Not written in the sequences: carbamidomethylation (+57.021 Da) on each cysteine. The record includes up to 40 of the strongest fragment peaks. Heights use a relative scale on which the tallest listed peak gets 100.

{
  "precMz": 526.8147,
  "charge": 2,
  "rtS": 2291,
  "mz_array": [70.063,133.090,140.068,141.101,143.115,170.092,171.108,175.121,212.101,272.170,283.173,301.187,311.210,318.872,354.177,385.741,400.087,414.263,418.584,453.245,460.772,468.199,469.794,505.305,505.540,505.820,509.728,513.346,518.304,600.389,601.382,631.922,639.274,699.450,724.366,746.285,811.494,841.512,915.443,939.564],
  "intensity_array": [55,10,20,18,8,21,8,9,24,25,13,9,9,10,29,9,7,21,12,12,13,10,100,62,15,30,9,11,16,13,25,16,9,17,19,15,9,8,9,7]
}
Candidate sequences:
* (carb)-APAAVSIKPR: 0.85
Formula: C46H81N15O13; Calculated mass: 1051.6138 Da; Precursor error: +1.0 ppm; Explained intensity: 44%; Cleavages seen: 8 of 9; Observed mass: 1051.615 Da
Identified fragments: {"y1+": 175.121, "y2+": 272.170, "y4+": 513.346, "y5+": 600.389, "y6+": 699.450, "y7++": 385.741, "y8+": 841.512, "y9++": 469.794, "b2+": 212.101, "b4+": 354.177, "b5+": 453.245, "prec-NH3++": 518.304, "imm(P)": 70.063}

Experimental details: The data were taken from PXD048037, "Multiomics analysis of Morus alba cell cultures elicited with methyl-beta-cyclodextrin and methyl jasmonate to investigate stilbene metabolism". Species of origin: Morus alba. Sample conditions: material: suspension culture cells; extract: total protein, phenol extraction, tryptic digest. Peptides were produced with trypsin as the protease. The instrument in this experiment was 6550 iFunnel Q-TOF LC/MS; ions were fragmented by CID.